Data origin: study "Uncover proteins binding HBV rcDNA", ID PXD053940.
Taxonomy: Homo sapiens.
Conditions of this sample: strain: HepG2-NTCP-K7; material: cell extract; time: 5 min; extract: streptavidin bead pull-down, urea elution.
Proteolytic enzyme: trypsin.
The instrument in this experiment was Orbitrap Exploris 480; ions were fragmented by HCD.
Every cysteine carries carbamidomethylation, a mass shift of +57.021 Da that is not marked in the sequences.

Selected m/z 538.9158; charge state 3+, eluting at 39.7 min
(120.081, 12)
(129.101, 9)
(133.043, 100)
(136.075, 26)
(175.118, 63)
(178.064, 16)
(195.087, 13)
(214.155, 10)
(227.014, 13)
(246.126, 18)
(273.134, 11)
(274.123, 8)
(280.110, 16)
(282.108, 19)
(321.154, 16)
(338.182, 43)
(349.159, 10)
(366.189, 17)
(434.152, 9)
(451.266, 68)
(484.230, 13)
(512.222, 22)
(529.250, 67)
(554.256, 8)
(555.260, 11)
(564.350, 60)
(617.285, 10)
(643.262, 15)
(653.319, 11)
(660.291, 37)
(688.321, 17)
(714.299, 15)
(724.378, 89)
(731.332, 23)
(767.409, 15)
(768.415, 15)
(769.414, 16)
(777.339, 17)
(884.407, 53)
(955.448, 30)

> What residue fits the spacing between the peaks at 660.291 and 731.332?
They sit 71.041 apart, and that matches alanine (A) (residue mass 71.037).

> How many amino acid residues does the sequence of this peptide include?
Residues: 12.

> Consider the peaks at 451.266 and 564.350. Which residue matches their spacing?
The residue mass of leucine or isoleucine (L/I) is 113.084, which matches the gap of 113.084.

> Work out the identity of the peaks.
133.04 immonium C(cam) | 136.08 immonium Y | 175.12 y_1 | 195.09 b_2 | 246.13 CL-CO internal | 274.12 CL internal | 321.15 y_2-NH3 | 338.18 y_2 | 349.16 b_3-NH3 | 366.19 b_3 | 434.15 CCL internal | 451.27 y_3 | 512.22 b_4-NH3 | 529.25 b_4 | 564.35 y_4 | 643.26 b_5-NH3 | 660.29 b_5 | 714.30 b_6-NH3 | 724.38 y_5 | 731.33 b_6 | 884.41 y_6 | 955.45 y_7

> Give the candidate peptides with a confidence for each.
1. HGK[+43.0058]YMACCLLYR [probable]

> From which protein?
Tubulin alpha-1A chain (TUBA1A, Q71U36), residues 309 to 320 (not unique: other genes encoding it, 3).

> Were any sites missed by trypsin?
Missed sites: 0.

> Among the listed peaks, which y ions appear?
y1, y2, y3, y4, y5, y6 and y7.

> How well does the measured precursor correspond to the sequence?
The calculated m/z comes out at 538.9161, for an error of -0.6 ppm.